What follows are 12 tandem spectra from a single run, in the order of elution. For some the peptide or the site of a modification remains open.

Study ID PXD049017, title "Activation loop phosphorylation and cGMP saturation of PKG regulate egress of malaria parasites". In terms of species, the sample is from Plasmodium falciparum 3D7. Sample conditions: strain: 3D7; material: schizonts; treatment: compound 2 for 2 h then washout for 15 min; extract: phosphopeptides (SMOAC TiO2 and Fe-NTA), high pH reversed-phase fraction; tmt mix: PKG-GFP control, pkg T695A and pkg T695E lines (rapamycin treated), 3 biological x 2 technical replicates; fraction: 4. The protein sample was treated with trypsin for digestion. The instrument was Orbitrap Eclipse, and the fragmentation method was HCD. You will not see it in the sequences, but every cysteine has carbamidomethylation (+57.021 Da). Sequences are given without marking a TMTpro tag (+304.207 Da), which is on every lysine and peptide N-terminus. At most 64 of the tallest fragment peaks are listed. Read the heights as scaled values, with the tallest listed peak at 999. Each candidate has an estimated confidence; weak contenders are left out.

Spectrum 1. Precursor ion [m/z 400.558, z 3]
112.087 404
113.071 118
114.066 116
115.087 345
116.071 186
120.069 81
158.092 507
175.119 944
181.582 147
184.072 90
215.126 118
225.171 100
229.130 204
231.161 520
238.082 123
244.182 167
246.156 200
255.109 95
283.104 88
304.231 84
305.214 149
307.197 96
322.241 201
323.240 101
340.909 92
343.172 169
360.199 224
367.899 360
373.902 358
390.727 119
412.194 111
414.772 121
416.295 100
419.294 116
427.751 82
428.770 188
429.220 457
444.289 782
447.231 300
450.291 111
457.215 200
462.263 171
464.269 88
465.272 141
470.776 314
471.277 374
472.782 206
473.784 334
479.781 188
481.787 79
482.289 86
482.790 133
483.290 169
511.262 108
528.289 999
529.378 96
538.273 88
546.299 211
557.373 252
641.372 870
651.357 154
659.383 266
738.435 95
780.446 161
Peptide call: RIVS[+79.9663]NAR
Conf.: 99%
Close rivals: none
Fragment assignments:
175.12	y1
246.16	y2
360.20	y3
231.16	b1++
158.09	y1-NH3
229.13	y2-NH3
343.17	y3-NH3
429.22	y4-H3PO4
528.29	y5-H3PO4
641.37	y6-H3PO4
557.37	b2-NH3
428.77	b5-H3PO4++
367.90	prec-H3PO4+++
112.09	imm. R-NH3
305.21	tag ion

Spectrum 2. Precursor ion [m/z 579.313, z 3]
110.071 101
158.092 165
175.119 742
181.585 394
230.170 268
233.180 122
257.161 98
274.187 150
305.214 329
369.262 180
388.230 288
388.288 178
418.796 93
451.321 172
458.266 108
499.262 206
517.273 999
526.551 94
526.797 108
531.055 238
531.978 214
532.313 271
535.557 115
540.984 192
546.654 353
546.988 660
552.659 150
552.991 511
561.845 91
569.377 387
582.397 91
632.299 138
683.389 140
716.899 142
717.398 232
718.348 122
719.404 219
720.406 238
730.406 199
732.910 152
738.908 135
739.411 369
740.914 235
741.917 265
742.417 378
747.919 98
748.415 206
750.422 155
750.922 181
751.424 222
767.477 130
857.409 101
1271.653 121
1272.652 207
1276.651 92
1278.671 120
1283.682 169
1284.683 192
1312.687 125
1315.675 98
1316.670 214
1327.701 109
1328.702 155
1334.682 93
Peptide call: KVTS[+79.9663]DENVR
Conf.: 75%
Close rivals: KVT[+79.9663]SDENVR (25%)
Too few site-determining ions to place the modification firmly.
Fragment assignments (best match):
175.12	y1
274.19	y2
388.23	y3
517.27	y4
632.30	y5
369.26	b1++
418.80	b2++
158.09	y1-NH3
257.16	y2-NH3
499.26	y4-H2O
546.65	prec-H3PO4+++
305.21	tag ion
546.99	prec-H3PO4+++ isotope

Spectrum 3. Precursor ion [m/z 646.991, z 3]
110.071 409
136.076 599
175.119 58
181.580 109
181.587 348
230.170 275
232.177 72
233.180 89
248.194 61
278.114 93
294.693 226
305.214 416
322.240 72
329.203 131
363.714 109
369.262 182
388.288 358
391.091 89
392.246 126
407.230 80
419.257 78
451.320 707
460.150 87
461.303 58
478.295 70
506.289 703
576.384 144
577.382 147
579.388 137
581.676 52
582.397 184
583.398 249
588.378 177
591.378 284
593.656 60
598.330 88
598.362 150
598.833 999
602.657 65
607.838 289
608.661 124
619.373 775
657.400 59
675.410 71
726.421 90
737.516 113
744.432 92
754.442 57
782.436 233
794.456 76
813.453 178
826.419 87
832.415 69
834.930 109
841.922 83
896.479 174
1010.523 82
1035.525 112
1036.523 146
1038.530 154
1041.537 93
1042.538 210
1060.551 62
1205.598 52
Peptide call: SNIYNNSS[+79.9663]SHK
Conf.: 50%
Close rivals: SNIYNNSSS[+79.9663]HK (35%); SNIYNNS[+79.9663]SSHK (15%)
Too few site-determining ions to place the modification firmly.
Fragment assignments (best match):
451.32	y1
588.38	y2
294.69	y2++
675.41	y3
392.25	b1
506.29	b2
619.37	b3
782.44	b4
896.48	b5
1010.52	b6
657.40	y3-H2O
329.20	y3-H2O++
744.43	y4-H3PO4
478.30	a2
591.38	a3
754.44	a4
278.11	int(YN)
110.07	imm. H
136.08	imm. Y
305.21	tag ion

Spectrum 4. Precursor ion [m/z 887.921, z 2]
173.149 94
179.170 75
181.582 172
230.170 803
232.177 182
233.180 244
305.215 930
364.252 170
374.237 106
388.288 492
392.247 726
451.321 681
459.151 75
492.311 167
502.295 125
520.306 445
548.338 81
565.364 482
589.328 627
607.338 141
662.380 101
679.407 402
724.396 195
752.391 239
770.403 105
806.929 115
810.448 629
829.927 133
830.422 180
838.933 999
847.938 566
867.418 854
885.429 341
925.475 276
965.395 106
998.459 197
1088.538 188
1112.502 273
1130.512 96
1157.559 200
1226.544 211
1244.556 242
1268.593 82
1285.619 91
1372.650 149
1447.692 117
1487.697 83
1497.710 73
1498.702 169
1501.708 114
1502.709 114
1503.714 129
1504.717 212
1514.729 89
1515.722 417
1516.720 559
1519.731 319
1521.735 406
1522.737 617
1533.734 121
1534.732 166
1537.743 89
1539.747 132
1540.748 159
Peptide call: SQS[+79.9663]YDMNNK
Conf.: 99%
Close rivals: none
Fragment assignments:
451.32	y1
565.36	y2
679.41	y3
810.45	y4
925.48	y5
1088.54	y6
392.25	b1
520.31	b2
965.40	b5
548.34	y2-NH3
662.38	y3-NH3
1157.56	y7-H3PO4
1285.62	y8-H3PO4
502.30	b2-H2O
589.33	b3-H3PO4
752.39	b4-H3PO4
867.42	b5-H3PO4
998.46	b6-H3PO4
1112.50	b7-H3PO4
1226.54	b8-H3PO4
364.25	a1
492.31	a2
838.93	prec-H3PO4++
305.22	tag ion

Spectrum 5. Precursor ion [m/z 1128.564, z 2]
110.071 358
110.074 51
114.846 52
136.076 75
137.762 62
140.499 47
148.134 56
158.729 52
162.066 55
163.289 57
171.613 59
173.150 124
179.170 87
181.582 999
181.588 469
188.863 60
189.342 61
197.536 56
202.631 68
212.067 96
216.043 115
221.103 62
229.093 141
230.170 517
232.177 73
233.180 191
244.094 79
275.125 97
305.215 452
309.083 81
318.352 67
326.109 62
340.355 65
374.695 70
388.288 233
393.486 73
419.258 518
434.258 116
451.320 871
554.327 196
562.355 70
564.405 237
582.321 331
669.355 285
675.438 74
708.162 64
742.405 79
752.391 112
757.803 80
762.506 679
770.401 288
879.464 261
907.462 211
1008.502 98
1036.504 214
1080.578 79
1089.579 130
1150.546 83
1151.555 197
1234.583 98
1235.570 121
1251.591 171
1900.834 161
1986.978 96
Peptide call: NYSTHENTY[+79.9663]PTLK
Conf.: 95%
Close rivals: none
Fragment assignments:
451.32	y1
564.41	y2
762.51	y4
419.26	b1
582.32	b2
669.36	b3
770.40	b4
907.46	b5
1036.50	b6
1150.55	b7
1251.59	b8
752.39	b4-H2O
554.33	a2
742.41	a4
879.46	a5
1008.50	a6
244.09	int(EN)
110.07	imm. H
136.08	imm. Y
216.04	imm. Y(ph)
305.22	tag ion

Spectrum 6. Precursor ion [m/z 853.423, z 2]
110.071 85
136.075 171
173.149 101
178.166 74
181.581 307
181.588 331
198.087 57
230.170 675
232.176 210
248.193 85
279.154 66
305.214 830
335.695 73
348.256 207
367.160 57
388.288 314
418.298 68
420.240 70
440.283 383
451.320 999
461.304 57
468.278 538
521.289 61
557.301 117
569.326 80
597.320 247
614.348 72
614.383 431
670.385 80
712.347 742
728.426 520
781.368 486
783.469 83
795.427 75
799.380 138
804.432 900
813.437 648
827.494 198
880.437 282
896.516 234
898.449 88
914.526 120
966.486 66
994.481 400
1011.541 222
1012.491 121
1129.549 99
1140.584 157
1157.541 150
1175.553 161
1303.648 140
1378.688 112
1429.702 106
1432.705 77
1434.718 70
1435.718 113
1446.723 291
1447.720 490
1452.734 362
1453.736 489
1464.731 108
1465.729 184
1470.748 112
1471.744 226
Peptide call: YEDS[+79.9663]VNYK
Conf.: 99%
Close rivals: none
Fragment assignments:
451.32	y1
614.38	y2
728.43	y3
827.49	y4
468.28	b1
597.32	b2
712.35	b3
896.52	y5-H3PO4
1011.54	y6-H3PO4
1140.58	y7-H3PO4
781.37	b4-H3PO4
880.44	b5-H3PO4
1157.54	b7-H3PO4
440.28	a1
569.33	a2
804.43	prec-H3PO4++
136.08	imm. Y
305.21	tag ion

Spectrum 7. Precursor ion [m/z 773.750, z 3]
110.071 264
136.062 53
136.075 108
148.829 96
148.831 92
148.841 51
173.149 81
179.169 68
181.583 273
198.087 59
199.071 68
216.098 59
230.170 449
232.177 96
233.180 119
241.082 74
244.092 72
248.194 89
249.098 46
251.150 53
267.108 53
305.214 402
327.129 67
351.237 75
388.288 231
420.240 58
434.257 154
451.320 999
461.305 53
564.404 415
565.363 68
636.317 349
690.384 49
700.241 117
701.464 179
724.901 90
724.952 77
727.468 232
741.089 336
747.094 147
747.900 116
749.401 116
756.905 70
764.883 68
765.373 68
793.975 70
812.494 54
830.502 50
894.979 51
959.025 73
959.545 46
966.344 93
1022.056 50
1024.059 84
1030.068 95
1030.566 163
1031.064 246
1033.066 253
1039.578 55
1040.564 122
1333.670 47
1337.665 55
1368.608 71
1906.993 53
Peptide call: ESDIKES[+79.9663]DYIK
Conf.: 99%
Close rivals: none
Fragment assignments:
451.32	y1
564.40	y2
727.47	y3
434.26	b1
636.32	b3
749.40	b4
1040.56	y6-H3PO4
690.38	b7-H3PO4++
747.90	b8-H3PO4++
741.09	prec-H3PO4+++
136.08	imm. Y
305.21	tag ion

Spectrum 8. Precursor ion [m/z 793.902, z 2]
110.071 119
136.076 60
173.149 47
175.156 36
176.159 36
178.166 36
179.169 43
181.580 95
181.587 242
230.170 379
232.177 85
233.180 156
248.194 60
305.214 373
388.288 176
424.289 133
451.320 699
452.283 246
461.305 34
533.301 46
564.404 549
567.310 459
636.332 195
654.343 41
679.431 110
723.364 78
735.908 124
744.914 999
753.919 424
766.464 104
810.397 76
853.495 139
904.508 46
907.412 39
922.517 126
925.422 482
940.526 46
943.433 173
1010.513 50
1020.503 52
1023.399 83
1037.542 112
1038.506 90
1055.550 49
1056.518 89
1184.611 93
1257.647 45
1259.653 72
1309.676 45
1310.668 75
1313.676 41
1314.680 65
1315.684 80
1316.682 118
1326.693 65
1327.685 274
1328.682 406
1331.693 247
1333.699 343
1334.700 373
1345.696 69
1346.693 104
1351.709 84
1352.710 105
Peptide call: FDS[+79.9663]SSDIK
Conf.: 80%
Close rivals: FDSS[+79.9663]SDIK (20%)
Too few site-determining ions to place the modification firmly.
Fragment assignments (best match):
451.32	y1
564.40	y2
679.43	y3
766.46	y4
853.50	y5
1020.50	y6
452.28	b1
567.31	b2
1023.40	b6
922.52	y6-H3PO4
1037.54	y7-H3PO4
636.33	b3-H3PO4
723.36	b4-H3PO4
810.40	b5-H3PO4
925.42	b6-H3PO4
1038.51	b7-H3PO4
424.29	a1
744.91	prec-H3PO4++
305.21	tag ion

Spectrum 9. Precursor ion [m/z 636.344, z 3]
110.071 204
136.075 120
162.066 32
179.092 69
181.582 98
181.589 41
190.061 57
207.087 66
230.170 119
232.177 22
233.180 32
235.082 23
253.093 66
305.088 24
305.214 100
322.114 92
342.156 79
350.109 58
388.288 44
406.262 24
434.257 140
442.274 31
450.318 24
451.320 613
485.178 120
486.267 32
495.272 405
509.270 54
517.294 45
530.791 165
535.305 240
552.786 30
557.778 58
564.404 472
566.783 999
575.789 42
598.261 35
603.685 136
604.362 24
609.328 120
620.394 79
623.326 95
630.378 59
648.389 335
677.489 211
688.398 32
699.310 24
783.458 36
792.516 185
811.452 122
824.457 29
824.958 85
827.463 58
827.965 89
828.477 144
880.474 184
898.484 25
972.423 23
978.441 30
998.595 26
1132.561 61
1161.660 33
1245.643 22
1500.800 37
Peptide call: ETLYS[+79.9663]HDIIK
Conf.: 99%
Close rivals: none
Fragment assignments:
451.32	y1
564.40	y2
677.49	y3
792.52	y4
434.26	b1
535.31	b2
648.39	b3
811.45	b4
998.60	y6-H3PO4
1161.66	y7-H3PO4
688.40	y9-H3PO4++
517.29	b2-H2O
630.38	b3-H2O
880.47	b5-H3PO4
509.27	b6-H3PO4++
1132.56	b7-H3PO4
566.78	b7-H3PO4++
1245.64	b8-H3PO4
623.33	b8-H3PO4++
406.26	a1
620.39	a3
783.46	a4
603.69	prec-H3PO4+++
253.09	int(HD)
110.07	imm. H
136.08	imm. Y
305.21	tag ion

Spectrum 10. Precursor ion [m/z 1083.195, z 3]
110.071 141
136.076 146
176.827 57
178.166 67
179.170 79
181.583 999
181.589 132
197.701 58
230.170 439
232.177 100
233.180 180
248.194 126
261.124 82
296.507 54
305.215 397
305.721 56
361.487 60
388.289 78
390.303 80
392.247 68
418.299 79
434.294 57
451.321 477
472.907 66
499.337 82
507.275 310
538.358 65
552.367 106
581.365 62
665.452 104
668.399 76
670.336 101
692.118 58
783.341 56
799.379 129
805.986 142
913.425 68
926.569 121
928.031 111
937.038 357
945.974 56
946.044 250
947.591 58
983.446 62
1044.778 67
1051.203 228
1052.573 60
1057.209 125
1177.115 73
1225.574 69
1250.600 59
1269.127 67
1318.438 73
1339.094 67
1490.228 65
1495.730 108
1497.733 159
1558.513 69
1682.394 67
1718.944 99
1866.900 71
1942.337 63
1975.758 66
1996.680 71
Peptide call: SDYENS[+79.9663]EANEDNIRITSPYLTK
Conf.: 45%
Close rivals: SDYENSEANEDNIRITS[+79.9663]PYLTK (25%); SDYENSEANEDNIRITSPY[+79.9663]LTK (10%); another sequence or form (20%)
Too few site-determining ions to place the modification firmly.
Fragment assignments (best match):
451.32	y1
552.37	y2
665.45	y3
392.25	b1
507.28	b2
670.34	b3
799.38	b4
913.43	b5
434.29	y1-NH3
136.08	imm. Y
305.22	tag ion

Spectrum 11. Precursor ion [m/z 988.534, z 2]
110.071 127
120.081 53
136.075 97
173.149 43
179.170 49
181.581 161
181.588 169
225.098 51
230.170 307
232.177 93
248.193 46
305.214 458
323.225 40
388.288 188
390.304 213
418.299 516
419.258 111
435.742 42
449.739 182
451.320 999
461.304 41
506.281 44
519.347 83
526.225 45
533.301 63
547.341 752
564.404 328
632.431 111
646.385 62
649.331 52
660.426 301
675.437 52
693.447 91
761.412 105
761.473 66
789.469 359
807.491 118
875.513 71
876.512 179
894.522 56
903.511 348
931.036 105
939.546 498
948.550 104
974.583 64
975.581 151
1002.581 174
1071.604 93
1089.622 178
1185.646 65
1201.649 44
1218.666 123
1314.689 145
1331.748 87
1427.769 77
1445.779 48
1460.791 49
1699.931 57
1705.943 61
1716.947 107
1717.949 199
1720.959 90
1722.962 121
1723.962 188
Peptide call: LEIENVS[+79.9663]NEIK
Conf.: 99%
Close rivals: none
Fragment assignments:
451.32	y1
564.40	y2
693.45	y3
807.49	y4
418.30	b1
547.34	b2
660.43	b3
789.47	b4
903.51	b5
1002.58	b6
675.44	y3-H2O
876.51	y5-H3PO4
975.58	y6-H3PO4
1089.62	y7-H3PO4
1218.67	y8-H3PO4
1331.75	y9-H3PO4
1460.79	y10-H3PO4
1071.60	b7-H3PO4
1185.65	b8-H3PO4
1314.69	b9-H3PO4
1427.77	b10-H3PO4
390.30	a1
519.35	a2
632.43	a3
761.47	a4
875.51	a5
974.58	a6
939.55	prec-H3PO4++
305.21	tag ion

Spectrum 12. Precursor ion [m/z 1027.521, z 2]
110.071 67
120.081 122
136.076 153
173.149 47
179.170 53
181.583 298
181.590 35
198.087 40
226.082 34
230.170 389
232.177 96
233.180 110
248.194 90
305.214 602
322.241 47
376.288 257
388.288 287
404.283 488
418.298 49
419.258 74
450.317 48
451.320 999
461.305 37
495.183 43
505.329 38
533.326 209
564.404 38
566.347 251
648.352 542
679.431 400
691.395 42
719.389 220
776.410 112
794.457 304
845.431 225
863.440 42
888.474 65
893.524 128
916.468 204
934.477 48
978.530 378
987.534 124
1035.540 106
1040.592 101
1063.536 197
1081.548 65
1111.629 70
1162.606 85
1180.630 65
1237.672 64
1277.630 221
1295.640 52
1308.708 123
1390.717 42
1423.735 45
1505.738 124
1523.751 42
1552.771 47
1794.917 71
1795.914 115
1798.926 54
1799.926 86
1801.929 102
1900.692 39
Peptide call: VEDAGS[+79.9663]AFVDLDK
Conf.: 99%
Close rivals: none
Fragment assignments:
451.32	y1
566.35	y2
679.43	y3
794.46	y4
893.52	y5
1040.59	y6
1111.63	y7
404.28	b1
533.33	b2
648.35	b3
719.39	b4
776.41	b5
1237.67	y9-H3PO4
1308.71	y10-H3PO4
1423.74	y11-H3PO4
1552.77	y12-H3PO4
845.43	b6-H3PO4
916.47	b7-H3PO4
1063.54	b8-H3PO4
1162.61	b9-H3PO4
1277.63	b10-H3PO4
1390.72	b11-H3PO4
1505.74	b12-H3PO4
376.29	a1
505.33	a2
691.40	a4
978.53	prec-H3PO4++
120.08	imm. F
305.21	tag ion